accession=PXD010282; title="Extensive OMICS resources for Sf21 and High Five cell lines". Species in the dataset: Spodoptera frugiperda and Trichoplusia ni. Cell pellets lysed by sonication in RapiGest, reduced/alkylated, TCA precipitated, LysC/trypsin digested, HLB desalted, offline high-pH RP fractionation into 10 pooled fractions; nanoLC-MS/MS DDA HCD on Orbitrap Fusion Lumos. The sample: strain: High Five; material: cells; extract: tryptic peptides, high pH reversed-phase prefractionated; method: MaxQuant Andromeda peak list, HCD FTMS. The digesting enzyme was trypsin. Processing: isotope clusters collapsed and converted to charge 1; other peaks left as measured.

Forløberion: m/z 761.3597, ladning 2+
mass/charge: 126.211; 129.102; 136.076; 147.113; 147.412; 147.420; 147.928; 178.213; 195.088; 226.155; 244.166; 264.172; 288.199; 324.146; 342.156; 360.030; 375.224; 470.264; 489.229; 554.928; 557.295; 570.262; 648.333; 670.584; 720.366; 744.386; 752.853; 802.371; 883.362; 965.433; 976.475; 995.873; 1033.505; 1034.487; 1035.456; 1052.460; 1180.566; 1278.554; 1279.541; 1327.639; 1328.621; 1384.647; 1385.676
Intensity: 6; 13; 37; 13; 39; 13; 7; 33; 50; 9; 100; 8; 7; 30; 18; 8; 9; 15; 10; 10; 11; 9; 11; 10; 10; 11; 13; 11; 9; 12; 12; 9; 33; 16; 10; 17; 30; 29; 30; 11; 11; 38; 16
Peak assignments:
m/z 147.113: y1+
m/z 244.166: y2+
m/z 470.264: y4+
m/z 557.295: y5+
m/z 720.366: y6+
m/z 976.475: y9+
m/z 1033.505: y10+
m/z 1180.566: y11+
m/z 1327.639: y12+
m/z 1384.647: y13+
m/z 195.088: b2+
m/z 342.156: b3+
m/z 489.229: b4+
m/z 802.371: b8+
m/z 965.433: b9+
m/z 1052.460: b10+
m/z 1278.554: b12+
m/z 129.102: y1-H2O+
m/z 226.155: y2-H2O+
m/z 324.146: b3-H2O+
m/z 752.853: prec-NH3++
m/z 136.076: imm(Y)
Possible peptides:
* HGFFGGAQYSPEPK - 99%
Theoretical neutral mass: 1520.7048 Da
Precursor mass error: +0.0 ppm
Matched intensity: 65%
Backbone bonds with an ion: 10 of 13
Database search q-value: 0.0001
Measured neutral mass: 1520.705 Da
Stretches of unproven order: G6-Q8, P11-E12